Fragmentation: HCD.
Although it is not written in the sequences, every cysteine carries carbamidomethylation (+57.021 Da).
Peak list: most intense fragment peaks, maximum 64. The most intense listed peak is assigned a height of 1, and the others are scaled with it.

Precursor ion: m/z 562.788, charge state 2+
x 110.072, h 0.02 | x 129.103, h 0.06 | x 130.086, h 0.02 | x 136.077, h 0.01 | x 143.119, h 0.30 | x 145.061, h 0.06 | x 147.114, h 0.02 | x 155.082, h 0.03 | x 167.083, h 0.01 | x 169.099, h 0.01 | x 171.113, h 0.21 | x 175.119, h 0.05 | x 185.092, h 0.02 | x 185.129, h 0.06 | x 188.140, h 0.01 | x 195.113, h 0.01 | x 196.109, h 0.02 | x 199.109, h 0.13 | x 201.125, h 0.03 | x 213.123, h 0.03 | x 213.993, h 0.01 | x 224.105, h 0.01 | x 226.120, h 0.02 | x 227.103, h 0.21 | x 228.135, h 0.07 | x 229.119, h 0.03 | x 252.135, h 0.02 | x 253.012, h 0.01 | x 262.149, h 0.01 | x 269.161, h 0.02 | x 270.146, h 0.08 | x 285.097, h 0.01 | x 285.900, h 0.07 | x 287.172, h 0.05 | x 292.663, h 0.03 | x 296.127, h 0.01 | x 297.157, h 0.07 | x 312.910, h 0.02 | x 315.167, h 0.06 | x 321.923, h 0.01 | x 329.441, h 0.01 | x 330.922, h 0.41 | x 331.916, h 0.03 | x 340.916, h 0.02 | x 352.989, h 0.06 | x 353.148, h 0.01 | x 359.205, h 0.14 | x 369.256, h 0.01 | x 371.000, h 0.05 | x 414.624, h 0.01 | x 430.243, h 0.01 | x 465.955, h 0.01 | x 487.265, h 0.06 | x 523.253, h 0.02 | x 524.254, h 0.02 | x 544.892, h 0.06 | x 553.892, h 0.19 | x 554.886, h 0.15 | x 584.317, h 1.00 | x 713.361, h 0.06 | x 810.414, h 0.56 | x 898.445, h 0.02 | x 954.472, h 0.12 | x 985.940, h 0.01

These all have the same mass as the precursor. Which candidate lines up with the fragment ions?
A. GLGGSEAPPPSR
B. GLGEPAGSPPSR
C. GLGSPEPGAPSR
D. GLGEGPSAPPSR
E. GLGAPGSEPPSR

C, peptide GLGSPEPGAPSR. Matching b and y ions: 6 for A, 6 for B, 13 for C, 6 for D and 6 for E.

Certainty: high, 99%
Annotation: a2 = 143.119, GS internal = 145.061, PG internal = 155.082, SP-H2O internal = 167.083, AP internal = 169.099, b2 = 171.113, y1 = 175.119, SP internal = 185.092, PE-CO internal = 199.109, PGA internal = 226.120, PE internal = 227.103, b3 = 228.135, y2 = 262.149, a4 = 287.172, y6 2+ = 292.663, b4-H2O = 297.157, b4 = 315.167, y3 = 359.205, y4 = 430.243, y5 = 487.265, b6-H2O = 523.253, y6 = 584.317, y7 = 713.361, y8 = 810.414, y10 = 954.472